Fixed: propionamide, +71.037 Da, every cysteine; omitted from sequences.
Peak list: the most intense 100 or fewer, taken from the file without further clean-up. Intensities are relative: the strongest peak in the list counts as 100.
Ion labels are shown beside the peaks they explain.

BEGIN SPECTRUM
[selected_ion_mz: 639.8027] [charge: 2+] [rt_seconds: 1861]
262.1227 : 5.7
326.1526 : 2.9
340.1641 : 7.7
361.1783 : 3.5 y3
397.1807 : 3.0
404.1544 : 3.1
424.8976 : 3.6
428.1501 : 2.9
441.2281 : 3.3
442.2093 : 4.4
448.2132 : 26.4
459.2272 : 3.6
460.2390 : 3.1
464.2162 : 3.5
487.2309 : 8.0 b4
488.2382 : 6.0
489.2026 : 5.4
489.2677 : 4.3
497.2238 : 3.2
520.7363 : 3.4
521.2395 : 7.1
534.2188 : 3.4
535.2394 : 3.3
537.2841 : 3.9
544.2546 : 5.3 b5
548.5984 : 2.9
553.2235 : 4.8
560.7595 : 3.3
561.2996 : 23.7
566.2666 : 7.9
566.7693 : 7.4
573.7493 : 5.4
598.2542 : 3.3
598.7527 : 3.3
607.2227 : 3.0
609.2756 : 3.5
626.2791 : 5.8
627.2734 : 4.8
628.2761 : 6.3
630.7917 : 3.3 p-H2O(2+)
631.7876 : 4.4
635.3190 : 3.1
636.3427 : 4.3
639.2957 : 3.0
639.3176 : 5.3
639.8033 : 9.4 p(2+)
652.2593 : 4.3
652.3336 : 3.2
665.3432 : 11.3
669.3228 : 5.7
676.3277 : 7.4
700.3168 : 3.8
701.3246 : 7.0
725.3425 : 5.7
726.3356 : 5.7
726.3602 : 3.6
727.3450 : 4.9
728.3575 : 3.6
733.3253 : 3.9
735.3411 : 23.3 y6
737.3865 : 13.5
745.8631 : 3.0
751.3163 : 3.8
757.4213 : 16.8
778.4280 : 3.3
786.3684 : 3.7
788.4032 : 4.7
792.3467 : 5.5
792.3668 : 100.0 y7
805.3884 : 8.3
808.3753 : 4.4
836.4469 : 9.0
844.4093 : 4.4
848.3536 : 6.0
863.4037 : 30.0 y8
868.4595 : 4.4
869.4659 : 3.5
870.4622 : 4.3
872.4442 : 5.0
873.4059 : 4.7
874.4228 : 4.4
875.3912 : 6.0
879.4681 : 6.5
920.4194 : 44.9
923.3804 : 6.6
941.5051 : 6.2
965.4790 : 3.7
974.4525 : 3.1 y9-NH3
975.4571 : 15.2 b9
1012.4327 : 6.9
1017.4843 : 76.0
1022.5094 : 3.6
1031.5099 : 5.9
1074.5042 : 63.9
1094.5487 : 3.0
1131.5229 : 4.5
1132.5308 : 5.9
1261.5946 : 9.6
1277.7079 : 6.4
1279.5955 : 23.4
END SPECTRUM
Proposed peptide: CLQAGM[+15.9949]NLGER
Confidence: high, 95%
Chemical formula: C50H87N17O18S2 | Theoretical neutral mass: 1277.5856 Da | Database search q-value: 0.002 | From protein: Isoform 2 of Mineralocorticoid receptor (NR3C2, P08235-2) | Protein positions: 663-673 | Observed mass: 1277.591 Da

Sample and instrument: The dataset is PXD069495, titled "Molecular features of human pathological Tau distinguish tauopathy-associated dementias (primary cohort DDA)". Sample from Homo sapiens. Sample details: material: cerebral cortex; clinical group: Alzheimer disease; extract: sarkosyl-insoluble fraction. Digestion: trypsin. Data were collected on timsTOF Pro.